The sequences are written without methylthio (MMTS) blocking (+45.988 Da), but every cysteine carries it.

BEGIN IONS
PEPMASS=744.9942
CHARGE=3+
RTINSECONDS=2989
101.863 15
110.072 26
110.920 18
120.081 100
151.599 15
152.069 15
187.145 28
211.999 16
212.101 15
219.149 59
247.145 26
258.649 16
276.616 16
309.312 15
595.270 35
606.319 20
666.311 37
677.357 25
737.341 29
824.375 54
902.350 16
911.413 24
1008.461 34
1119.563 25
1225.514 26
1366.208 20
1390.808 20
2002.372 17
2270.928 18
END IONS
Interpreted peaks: y5 (595.270), y6 (666.311), y7 (737.341), y8 (824.375), y9 (911.413), y10 (1008.461), b2 (247.145), b11 (1225.514), a2 (219.149), int NP (212.101), H immonium (110.072), F immonium (120.081)
Assignment: VFCVSSHGTFNPSSAACLASR
Match confidence: high
Molecular formula: C93H145N27O29S4; Calculated monoisotopic mass: 2231.9584 Da; Precursor mass error: +1.0 ppm; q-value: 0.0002; Species: Mus musculus; Neutral mass: 2231.961 Da

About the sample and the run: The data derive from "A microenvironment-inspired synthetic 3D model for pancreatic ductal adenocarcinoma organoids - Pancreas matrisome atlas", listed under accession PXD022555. The sample was taken from Mus musculus. Recorded for this sample: strain: C57BL/6; material: pancreas; health: normal; extract: extracellular matrix proteins. Cleaved with trypsin. MS instrument: Q Exactive HF-X.